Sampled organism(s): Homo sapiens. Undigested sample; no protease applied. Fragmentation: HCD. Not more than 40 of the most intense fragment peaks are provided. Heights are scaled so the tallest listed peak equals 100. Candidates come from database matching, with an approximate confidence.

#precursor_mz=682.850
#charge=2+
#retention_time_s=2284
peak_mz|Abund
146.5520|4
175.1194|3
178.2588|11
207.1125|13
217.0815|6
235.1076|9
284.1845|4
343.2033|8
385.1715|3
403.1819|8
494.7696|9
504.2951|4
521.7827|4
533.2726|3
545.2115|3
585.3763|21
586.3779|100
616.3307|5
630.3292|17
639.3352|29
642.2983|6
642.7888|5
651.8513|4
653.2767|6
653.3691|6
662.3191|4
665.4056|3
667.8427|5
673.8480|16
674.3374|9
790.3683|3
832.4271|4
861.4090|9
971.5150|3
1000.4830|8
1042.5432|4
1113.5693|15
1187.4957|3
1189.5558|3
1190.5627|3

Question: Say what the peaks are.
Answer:
533.27,y5
662.32,y6 +E
790.37,y7 +Q
861.41,y8 +A
639.34,y11^2 +FLR
235.11,b2 +SF
504.30,b4 +LR
832.43,b7 +AQE
494.77,b8^2 +R
630.33,b11^2 +AAE
217.08,y2-18
1000.48,y9-17
971.52,b8-17
1042.54,b9-17
521.78,b9-17^2
1113.57,b10-17
207.11,a2
673.85,parent-18^2
674.34,parent-17^2

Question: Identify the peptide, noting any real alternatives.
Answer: SFLRAQERAAES (99%)

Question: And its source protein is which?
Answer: Large ribosomal subunit protein uL18 (RPL5, P46777), residues 286 to 297.

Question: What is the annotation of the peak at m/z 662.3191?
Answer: m/z 662.3191 is y6: the last 6 residues (ERAAES), charge 1+.

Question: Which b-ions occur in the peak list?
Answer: b2, b4, b7, b8 and b11.